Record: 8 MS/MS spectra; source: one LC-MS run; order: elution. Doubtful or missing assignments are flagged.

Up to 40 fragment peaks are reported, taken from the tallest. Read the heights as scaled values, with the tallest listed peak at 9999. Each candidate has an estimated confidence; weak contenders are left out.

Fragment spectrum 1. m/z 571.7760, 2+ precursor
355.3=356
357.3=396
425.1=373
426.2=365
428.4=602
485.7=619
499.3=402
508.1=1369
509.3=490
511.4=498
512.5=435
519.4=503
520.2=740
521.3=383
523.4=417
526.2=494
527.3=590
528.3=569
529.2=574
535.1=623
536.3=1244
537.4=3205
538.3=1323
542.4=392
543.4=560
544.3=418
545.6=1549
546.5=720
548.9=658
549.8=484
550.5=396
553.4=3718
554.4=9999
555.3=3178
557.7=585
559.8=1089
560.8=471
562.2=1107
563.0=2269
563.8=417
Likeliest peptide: TADNEKEHAK (leaning, 65%)
Fragment ions: precursor-H2O++ 563.0, y3+ 355.3

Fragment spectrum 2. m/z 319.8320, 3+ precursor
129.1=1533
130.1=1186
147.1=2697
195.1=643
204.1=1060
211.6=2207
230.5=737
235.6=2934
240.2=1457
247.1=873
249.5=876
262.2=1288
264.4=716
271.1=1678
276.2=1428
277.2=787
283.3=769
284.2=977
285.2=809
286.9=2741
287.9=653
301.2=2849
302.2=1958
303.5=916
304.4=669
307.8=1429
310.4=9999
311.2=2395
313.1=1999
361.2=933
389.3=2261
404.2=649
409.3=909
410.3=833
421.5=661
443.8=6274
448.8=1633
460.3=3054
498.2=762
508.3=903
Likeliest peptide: ASHAMALEK (leaning, 80%)
Fragment ions: y8++ 443.8, y4+ 460.3, y1+ 147.1, y3+ 389.3, y1-H2O+ 129.1, y2+ 276.2, b5+ 498.2, y4++ 230.5, y3++ 195.1

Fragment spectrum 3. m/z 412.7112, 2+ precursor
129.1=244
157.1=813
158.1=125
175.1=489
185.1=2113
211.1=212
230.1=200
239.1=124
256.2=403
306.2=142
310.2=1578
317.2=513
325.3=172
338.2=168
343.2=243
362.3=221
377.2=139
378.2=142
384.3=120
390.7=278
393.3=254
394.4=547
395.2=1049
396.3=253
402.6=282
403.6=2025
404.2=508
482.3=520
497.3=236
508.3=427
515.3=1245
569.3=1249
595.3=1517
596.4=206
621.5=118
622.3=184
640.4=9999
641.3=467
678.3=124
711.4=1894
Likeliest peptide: IAASGDYK (fairly confident, 95%)
Fragment ions: y6+ 640.4, b2+ 185.1, precursor-H2O++ 403.6, y7+ 711.4, y2+ 310.2, y5+ 569.3, b6+ 515.3, a2+ 157.1, y4+ 482.3, y6+ isotope 641.3, b3+ 256.2, y1-H2O+ 129.1, b4+ 343.2, b6-H2O+ 497.3, y6-H2O+ 622.3, b4-H2O+ 325.3, b7+ 678.3

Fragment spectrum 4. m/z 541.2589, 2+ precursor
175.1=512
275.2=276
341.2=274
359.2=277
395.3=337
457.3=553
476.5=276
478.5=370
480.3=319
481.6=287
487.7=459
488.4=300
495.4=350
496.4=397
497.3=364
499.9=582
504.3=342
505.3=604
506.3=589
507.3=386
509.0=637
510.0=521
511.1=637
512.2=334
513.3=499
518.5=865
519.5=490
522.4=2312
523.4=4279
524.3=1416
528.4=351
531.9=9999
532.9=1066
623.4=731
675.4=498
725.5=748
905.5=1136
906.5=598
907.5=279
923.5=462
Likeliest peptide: no confident match

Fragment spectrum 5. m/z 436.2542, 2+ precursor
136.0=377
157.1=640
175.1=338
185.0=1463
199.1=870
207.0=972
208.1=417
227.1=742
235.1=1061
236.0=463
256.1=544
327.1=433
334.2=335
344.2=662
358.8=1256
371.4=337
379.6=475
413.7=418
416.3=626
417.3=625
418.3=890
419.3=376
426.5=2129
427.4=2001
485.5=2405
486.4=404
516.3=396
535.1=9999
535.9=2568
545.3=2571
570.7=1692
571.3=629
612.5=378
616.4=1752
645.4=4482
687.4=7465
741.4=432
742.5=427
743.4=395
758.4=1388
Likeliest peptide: IAAAEQLR (fairly confident, 95%)
Fragment ions: y6+ 687.4, y4+ 545.3, y5+ 616.4, b2+ 185.0, y7+ 758.4, y6++ 344.2, y3+ 416.3, b3+ 256.1, b4+ 327.1, y7-NH3+ 741.4, y1+ 175.1

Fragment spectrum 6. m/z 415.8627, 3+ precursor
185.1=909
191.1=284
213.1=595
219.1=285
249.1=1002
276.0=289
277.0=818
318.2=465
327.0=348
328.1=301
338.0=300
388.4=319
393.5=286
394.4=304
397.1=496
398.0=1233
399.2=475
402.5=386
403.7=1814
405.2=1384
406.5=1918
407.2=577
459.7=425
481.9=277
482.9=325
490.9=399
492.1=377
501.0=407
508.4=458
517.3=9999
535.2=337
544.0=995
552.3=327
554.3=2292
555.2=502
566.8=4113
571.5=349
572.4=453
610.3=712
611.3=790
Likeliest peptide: IVDFNEDEHK (tentative, 60%)
Fragment ions: y8++ 517.3, y9++ 566.8, a2+ 185.1, b2+ 213.1, y7++ 459.7

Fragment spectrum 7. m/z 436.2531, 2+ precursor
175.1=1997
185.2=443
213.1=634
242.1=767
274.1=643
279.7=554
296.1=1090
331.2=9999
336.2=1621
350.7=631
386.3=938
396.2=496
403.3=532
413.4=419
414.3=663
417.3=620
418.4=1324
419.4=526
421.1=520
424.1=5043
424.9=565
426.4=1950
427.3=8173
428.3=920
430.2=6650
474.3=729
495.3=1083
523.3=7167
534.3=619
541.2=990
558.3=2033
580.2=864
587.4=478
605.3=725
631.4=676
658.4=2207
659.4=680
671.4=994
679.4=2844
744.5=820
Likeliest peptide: EALQVGVR (fairly confident, 95%)
Fragment ions: y3+ 331.2, precursor-H2O++ 427.3, b5-H2O+ 523.3, y4+ 430.2, b4-H2O+ 424.1, b7-H2O+ 679.4, y5+ 558.3, y1+ 175.1, y6++ 336.2, b3-H2O+ 296.1, y6+ 671.4, b5+ 541.2, b6-H2O+ 580.2, y2+ 274.1, y5++ 279.7

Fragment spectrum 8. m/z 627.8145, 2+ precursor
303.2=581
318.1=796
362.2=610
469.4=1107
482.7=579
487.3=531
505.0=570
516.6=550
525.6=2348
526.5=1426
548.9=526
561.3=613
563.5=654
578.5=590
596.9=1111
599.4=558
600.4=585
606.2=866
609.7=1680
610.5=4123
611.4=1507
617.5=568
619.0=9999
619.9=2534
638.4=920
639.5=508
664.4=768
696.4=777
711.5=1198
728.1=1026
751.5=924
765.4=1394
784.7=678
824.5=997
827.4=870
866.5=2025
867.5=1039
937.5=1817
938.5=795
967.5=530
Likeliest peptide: unidentified

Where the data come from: Experimental condition: medium: YCFA medium. Enzyme used for proteolysis: trypsin. The experiment used CID for fragmentation. Expect fragment mass errors of up to 0.5 m/z.